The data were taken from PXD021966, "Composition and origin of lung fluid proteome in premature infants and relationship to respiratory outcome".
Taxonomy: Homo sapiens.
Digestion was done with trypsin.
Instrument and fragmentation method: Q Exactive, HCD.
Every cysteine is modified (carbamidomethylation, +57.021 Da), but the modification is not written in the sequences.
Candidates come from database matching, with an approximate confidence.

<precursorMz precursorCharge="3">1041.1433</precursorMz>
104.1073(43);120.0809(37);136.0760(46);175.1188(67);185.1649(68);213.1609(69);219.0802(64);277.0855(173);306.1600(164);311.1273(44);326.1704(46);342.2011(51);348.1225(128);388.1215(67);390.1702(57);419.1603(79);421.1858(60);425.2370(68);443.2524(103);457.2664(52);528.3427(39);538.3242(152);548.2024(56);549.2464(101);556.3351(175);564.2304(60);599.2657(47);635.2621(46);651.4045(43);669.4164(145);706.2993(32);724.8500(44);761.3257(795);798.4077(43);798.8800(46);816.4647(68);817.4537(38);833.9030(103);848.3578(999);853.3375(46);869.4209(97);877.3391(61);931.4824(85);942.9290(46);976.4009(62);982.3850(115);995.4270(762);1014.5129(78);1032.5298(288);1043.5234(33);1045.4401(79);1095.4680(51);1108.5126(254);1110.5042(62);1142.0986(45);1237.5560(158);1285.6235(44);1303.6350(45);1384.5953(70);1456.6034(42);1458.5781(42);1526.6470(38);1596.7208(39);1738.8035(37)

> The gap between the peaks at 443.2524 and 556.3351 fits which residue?
For a gap of 113.0827, the match is leucine or isoleucine (L/I), with residue mass 113.0841.

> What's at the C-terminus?
R (arginine).

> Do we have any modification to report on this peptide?
Yes; oxidation on M7 and oxidation on M17.

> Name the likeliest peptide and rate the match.
VIETLLM(+15.99)DTPSSYEAAM(+15.99)ELFSPDQDMR
Confidence: 99%

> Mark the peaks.
m/z 175.12: y1
m/z 306.16: y2
m/z 421.19: y3
m/z 549.25: y4
m/z 761.33: y6
m/z 848.36: y7
m/z 995.43: y8
m/z 1108.51: y9
m/z 1237.56: y10
m/z 1384.60: y11
m/z 1526.65: y13
m/z 1045.44: y18(2+)
m/z 213.16: b2
m/z 342.20: b3
m/z 443.25: b4
m/z 556.34: b5
m/z 669.42: b6
m/z 816.46: b7
m/z 931.48: b8
m/z 1032.53: b9
m/z 1303.64: b12
m/z 425.24: b4-H2O
m/z 538.32: b5-H2O
m/z 651.40: b6-H2O
m/z 1014.51: b9-H2O
m/z 1285.62: b12-H2O
m/z 185.16: a2
m/z 528.34: a5
m/z 219.08: int(AM(+15.99))
m/z 277.09: int(M(+15.99)E)
m/z 348.12: int(AM(+15.99)E)
m/z 390.17: int(M(+15.99)EL)
m/z 419.16: int(EAAM(+15.99))
m/z 457.27: int(IETL)
m/z 564.23: int(PSSYE)
m/z 120.08: imm. F
m/z 136.08: imm. Y

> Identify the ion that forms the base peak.
m/z 848.3578 is y7: the last 7 residues (SPDQDMR), charge 1+.

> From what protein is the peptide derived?
Uteroglobin (SCGB1A1, P11684), residues 30 to 56.

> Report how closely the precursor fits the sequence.
A theoretical m/z of 1041.1399 puts the error at +3.3 ppm.